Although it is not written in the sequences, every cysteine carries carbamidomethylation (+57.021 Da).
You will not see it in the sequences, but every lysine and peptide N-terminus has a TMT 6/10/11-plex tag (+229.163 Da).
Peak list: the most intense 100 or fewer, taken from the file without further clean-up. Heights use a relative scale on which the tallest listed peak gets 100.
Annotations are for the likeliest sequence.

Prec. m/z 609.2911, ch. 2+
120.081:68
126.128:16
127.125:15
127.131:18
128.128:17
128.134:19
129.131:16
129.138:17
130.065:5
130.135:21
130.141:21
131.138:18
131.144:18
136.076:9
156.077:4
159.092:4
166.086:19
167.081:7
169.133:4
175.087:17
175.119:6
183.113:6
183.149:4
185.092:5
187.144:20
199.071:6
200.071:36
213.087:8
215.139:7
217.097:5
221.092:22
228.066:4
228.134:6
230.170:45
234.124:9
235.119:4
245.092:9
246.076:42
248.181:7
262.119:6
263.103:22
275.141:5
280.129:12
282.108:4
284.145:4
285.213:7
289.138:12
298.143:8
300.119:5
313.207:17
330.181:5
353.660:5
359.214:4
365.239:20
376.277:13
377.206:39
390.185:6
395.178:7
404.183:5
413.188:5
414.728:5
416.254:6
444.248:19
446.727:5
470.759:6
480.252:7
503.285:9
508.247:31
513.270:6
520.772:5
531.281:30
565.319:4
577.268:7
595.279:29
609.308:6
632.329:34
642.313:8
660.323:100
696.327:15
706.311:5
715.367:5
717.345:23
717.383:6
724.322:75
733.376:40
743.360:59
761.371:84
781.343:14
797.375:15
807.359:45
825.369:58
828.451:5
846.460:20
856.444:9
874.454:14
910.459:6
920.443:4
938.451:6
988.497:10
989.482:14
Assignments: 166.086 y1, 280.129 y2, 377.206 b1, 508.247 b2, 595.279 b3, 724.322 b4, 825.369 b5, 938.451 b6, 262.119 y2-H2O, 263.103 y2-NH3, 444.248 b2-CH4SO, 531.281 b3-CH4SO, 577.268 b3-H2O, 660.323 b4-CH4SO, 706.311 b4-H2O, 761.371 b5-CH4SO, 807.359 b5-H2O, 874.454 b6-CH4SO, 920.443 b6-H2O, 988.497 b7-CH4SO, 480.252 a2, 696.327 a4, 797.375 a5, 910.459 a6, 120.081 immonium F, 230.170 whole tag, 126.128 tag reporter, 127.125 tag reporter, 127.131 tag reporter, 128.128 tag reporter, 128.134 tag reporter, 129.131 tag reporter, 129.138 tag reporter, 130.135 tag reporter, 130.141 tag reporter, 131.138 tag reporter, 131.144 tag reporter
Interpretation: M(ox)MSETLNF
Estimated confidence: strong
Elemental formula: C49[13C]4H85N10[15N]O17S2; Error: +0.5 ppm; Measured neutral mass: 1216.568 Da; Residues the ladder does not order: none

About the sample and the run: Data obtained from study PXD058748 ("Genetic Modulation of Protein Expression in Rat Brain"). The sample analysed here came from Rattus norvegicus. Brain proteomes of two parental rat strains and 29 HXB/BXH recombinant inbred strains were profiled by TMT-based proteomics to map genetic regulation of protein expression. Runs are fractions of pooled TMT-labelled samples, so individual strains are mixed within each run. The sample: material: whole brain. Protease used: trypsin. Instrument: Orbitrap Fusion; fragmentation: HCD.